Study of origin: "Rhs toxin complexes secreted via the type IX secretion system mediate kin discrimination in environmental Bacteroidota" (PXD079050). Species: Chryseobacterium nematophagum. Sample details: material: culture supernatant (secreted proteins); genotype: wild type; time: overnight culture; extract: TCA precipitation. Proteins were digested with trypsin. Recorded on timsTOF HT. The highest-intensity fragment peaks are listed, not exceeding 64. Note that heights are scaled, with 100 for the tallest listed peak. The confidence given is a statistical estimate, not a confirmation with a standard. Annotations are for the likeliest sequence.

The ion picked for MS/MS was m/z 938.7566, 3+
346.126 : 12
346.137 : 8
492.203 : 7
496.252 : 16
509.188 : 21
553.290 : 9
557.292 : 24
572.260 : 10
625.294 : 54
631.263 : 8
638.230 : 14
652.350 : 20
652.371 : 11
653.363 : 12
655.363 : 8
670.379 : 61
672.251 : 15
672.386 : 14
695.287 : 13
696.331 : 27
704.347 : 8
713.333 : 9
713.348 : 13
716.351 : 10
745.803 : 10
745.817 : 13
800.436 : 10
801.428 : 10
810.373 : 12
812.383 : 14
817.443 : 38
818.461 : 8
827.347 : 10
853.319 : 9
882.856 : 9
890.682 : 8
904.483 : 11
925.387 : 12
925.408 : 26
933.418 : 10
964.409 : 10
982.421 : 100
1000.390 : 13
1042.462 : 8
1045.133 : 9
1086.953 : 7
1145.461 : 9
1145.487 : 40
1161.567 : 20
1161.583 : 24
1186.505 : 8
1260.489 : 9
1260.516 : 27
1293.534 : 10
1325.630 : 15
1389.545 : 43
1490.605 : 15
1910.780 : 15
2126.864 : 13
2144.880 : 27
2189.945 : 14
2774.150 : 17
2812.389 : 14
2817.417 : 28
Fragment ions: {"496.252": "y4", "625.294": "y5 +E", "696.331": "y6 +A", "810.373": "y7 +N", "925.408": "y8 +D", "982.421": "y9 +G", "1145.487": "y10 +Y", "1260.516": "y11 +D", "1389.545": "y12 +E", "695.287": "y12 2+", "1490.605": "y13 +T", "745.803": "y13 2+", "827.347": "y14 2+ +Y", "1910.780": "y16 +QE", "2144.880": "y18 +FS", "1186.505": "y20 2+ +NI", "557.292": "b5", "670.379": "b6 +I", "817.443": "b7 +F", "904.483": "b8 +S", "1161.583": "b10 +QE", "2189.945": "b19", "964.409": "y9-H2O", "882.856": "y15-H2O 2+", "2126.864": "y18-H2O", "652.371": "b6-H2O", "653.363": "b6-NH3", "346.126": "int. TED", "509.188": "int. YTED"}
Hits:
* LVTENIFSQEYTEDYGDNAESYAR: 99%
Monoisotopic mass: 2813.2304 Da
Mass error: +6.2 ppm
Matched intensity: 63%
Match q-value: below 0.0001
Residues whose order the peaks leave open: L1-E4, Q9-E10, S21-R24